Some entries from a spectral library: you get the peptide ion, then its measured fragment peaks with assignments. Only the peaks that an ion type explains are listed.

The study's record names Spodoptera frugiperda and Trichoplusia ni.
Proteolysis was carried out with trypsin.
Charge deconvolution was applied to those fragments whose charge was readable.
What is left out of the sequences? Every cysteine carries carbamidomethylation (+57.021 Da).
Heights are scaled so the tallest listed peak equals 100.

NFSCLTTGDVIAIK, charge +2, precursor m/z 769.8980
[120.0809]=53 imm. F
[129.1023]=12 y1-H2O
[130.0862]=12 y1-NH3
[133.0430]=12 imm. C(cam)
[147.1127]=27 y1
[157.1334]=4 internal IA-CO
[185.1284]=4 internal IA
[215.1390]=4 internal LT
[220.0748]=3 internal SC-CO
[234.1236]=100 a2
[245.0920]=21 b2-NH3
[248.0698]=19 internal SC
[260.1968]=14 y2
[262.1185]=68 b2
[284.1965]=5 internal VIA
[331.1403]=14 b3-H2O
[331.2333]=28 y3
[332.1213]=4 b3-NH3
[349.1506]=11 b3
[361.1539]=5 internal SCL
[373.1708]=6 internal TGDV
[375.1509]=6 internal TTGD
[444.3177]=18 y4
[491.1689]=3 b4-H2O
[543.3858]=12 y5
[715.4344]=13 y7
[917.5297]=31 y9
[1030.6154]=13 y10
[1190.6460]=7 y11
[1277.6733]=13 y12
Match confidence: 99%

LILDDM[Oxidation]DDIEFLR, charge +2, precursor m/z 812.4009
[120.0810]=17 imm. F
[158.0938]=3 y1-NH3
[175.1191]=23 y1
[199.1806]=100 a2
[201.1235]=6 internal LD-CO
[227.1755]=48 b2
[229.1170]=7 internal LD
[243.1347]=2 internal IE
[263.0702]=4 internal DM[Oxidation]
[288.2028]=7 y2
[342.2019]=2 internal ILD
[344.1453]=8 internal LDD
[378.0955]=5 internal DDM[Oxidation]
[418.2451]=2 y3-NH3
[435.2718]=19 y3
[491.1805]=2 internal LDDM[Oxidation]
[493.1252]=3 internal DDM[Oxidation]D
[564.3152]=17 y4
[677.3981]=29 y5
[792.4258]=18 y6
[907.4511]=20 y7
[990.4905]=18 y8-CH4SO
[1054.4895]=7 y8
[1105.5161]=21 y9-CH4SO
[1169.5164]=7 y9
[1220.5435]=40 y10-CH4SO
[1266.5286]=2 y10-H2O
[1284.5349]=15 y10
[1333.6283]=41 y11-CH4SO
[1397.6262]=12 y11
Match confidence: 99%

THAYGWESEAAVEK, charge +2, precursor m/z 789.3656
[110.0717]=24 imm. H
[129.1025]=41 y1-H2O
[130.0865]=21 y1-NH3
[136.0759]=13 imm. Y
[147.1129]=33 y1
[211.1197]=10 a2
[221.1041]=8 b2-H2O
[239.1141]=100 b2
[258.1452]=71 y2-H2O
[276.1550]=12 y2
[292.1399]=8 b3-H2O
[310.1506]=59 b3
[375.2249]=10 y3
[446.2617]=10 y4
[517.3014]=10 y5
[733.3773]=7 y7
[1105.5166]=13 y10
[1339.6093]=8 y12
Match confidence: 99%

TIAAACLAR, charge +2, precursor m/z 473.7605
[115.0869]=3 internal AA-CO
[133.0430]=2 imm. C(cam)
[143.0816]=3 internal AA
[157.1336]=7 internal IA-CO
[158.0924]=3 y1-NH3
[175.1190]=14 y1
[185.1286]=3 internal IA
[187.1442]=100 a2
[197.1285]=5 b2-H2O
[215.1390]=20 b2
[268.1655]=3 b3-H2O
[286.1761]=5 b3
[342.2127]=2 y3-NH3
[345.1568]=3 internal ACL
[359.2400]=2 y3
[374.1494]=2 internal AAAC
[519.2712]=6 y4
[590.3082]=12 y5
[661.3429]=15 y6
[715.3527]=2 y7-NH3
[732.3813]=65 y7
Match confidence: 99%

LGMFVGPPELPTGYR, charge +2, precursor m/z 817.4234
[120.0811]=40 imm. F
[136.0758]=29 imm. Y
[158.0927]=6 y1-NH3
[171.1129]=6 b2
[175.1192]=50 y1
[227.1019]=7 internal PE
[302.1530]=20 b3
[304.1650]=5 internal FVG
[336.1370]=13 internal GMF
[593.3028]=15 y5
[706.3880]=17 y6
[932.4886]=21 y8
[1029.5363]=67 y9
[1086.5580]=100 y10
[1185.6298]=22 y11
Match confidence: 99%

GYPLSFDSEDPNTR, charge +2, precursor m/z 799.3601
[120.0811]=4 imm. F
[136.0759]=11 imm. Y
[158.0926]=1 y1-NH3
[173.1287]=2 internal LS-CO
[175.1191]=9 y1
[183.1494]=50 internal PL-CO
[193.0974]=17 a2
[201.1235]=4 internal LS
[207.1129]=4 internal SF-CO
[211.1442]=24 internal PL
[212.1031]=2 internal PN
[216.0979]=2 internal NT
[221.0920]=5 b2
[235.1077]=2 internal SF
[263.1035]=1 internal FD
[276.1660]=2 y2
[280.1655]=7 internal PLS-H2O
[298.1763]=17 internal PLS
[313.1515]=1 internal PNT
[318.1450]=11 b3
[350.1352]=2 internal SFD
[373.1835]=1 y3-NH3
[470.2382]=6 y4-NH3
[487.2628]=100 y4
[560.2729]=6 internal PLSFD
[602.2901]=7 y5
[731.3284]=4 y6
[818.3643]=24 y7
[933.3898]=20 y8
[1080.4590]=19 y9
[1149.4796]=4 y10-H2O
[1167.4922]=51 y10
[1262.5690]=2 y11-H2O
[1280.5764]=13 y11
[1359.6178]=4 y12-H2O
[1377.6318]=13 y12
Match confidence: 99%